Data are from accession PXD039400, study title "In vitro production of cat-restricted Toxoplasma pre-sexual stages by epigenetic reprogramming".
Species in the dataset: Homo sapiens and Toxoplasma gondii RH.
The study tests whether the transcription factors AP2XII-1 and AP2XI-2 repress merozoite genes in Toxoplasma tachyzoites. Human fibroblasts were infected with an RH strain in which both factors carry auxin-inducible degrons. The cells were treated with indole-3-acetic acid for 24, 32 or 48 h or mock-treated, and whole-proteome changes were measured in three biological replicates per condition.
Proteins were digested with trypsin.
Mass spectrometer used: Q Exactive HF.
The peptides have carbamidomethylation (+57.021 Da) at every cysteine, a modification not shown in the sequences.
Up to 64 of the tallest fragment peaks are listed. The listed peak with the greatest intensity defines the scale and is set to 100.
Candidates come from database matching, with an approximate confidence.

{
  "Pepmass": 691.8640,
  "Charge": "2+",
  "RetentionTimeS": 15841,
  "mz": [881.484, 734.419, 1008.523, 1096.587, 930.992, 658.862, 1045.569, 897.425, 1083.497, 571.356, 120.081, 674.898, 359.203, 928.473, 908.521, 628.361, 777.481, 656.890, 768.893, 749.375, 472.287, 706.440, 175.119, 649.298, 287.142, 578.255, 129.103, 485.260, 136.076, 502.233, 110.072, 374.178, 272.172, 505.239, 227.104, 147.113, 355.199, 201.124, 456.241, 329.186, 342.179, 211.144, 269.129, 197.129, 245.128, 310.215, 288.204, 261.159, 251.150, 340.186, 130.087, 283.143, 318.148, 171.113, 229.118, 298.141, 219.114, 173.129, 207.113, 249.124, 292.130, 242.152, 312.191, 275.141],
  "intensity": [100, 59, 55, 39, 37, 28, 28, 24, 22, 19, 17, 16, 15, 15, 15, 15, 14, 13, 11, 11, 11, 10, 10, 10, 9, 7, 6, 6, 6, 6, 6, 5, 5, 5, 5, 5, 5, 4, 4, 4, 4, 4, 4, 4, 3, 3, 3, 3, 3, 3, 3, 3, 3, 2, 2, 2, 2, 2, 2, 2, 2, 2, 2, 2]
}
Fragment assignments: 175.119: y1 +R | 272.172: y2 +P | 359.203: y3 +S | 472.287: y4 +L | 571.356: y5 +V | 734.419: y6 +Y | 881.484: y7 +F | 1096.587: y9 +SQ | 287.142: b2 +[Acetyl]-ML | 374.178: b3 +S | 502.233: b4 +Q | 649.298: b5 +F | 342.179: y3-NH3 | 269.129: b2-H2O | 173.129: internal LS-CO | 201.124: internal LS | 120.081: F immonium | 136.076: Y immonium
Call: [Acetyl]-MLSQFYVLSPR - 0.99
Chemical formula: C64H99N15O17S | Precursor mass error: +5.1 ppm | Intensity explained: 44% | Source protein: Clathrin coat assembly protein, putative (BN1205_040890, B9QKM4) | Residues: 1-11 | Protein's organism: Toxoplasma gondii